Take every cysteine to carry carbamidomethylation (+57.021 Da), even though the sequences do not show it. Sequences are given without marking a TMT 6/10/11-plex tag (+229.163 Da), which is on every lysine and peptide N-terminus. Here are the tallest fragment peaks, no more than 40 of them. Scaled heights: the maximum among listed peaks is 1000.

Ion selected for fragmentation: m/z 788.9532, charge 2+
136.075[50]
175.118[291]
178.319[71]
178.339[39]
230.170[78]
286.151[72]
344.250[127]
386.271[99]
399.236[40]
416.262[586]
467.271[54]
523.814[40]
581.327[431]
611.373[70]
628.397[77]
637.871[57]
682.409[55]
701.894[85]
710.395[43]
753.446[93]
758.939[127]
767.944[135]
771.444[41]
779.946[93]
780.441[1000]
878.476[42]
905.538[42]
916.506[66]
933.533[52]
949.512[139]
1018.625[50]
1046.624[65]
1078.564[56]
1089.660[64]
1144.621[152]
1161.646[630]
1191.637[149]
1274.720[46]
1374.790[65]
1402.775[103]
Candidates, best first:
1. RLEAAYLDLQR (99%)
Modifications: only the fixed ones
Formula: C67[13C]4H118N19[15N]O20
Cleavages seen: 9 of 10
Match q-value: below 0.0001
Protein: Tubulin-specific chaperone A (TBCA, O75347)
Species: Homo sapiens
Neutral mass: 1575.892 Da
Assigned peaks: {"imm(Y)": 136.075, "y1": 175.118, "tag ion": 230.170, "y2-NH3": 286.151, "b1": 386.271, "y3-NH3": 399.236, "y3": 416.262, "b6^2": 467.271, "b7^2": 523.814, "b8^2": 581.327, "b3-NH3": 611.373, "b3": 628.397, "b9^2": 637.871, "b4-NH3": 682.409, "b10^2": 701.894, "b5-NH3": 753.446, "precursor-H2O^2": 779.946, "precursor-NH3^2": 780.441, "y7": 878.476, "a6": 905.538, "b6-NH3": 916.506, "b6": 933.533, "y8": 949.512, "a7": 1018.625, "b7": 1046.624, "y9": 1078.564, "b8-NH3": 1144.621, "b8": 1161.646, "y10": 1191.637, "b9": 1274.720, "a10": 1374.790, "b10": 1402.775}

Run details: In terms of species, the sample is from Homo sapiens. Experimental condition: material: cultured cells. The peptides come from proteins digested with trypsin. The instrument in this experiment was Orbitrap Fusion Lumos; ions were fragmented by HCD.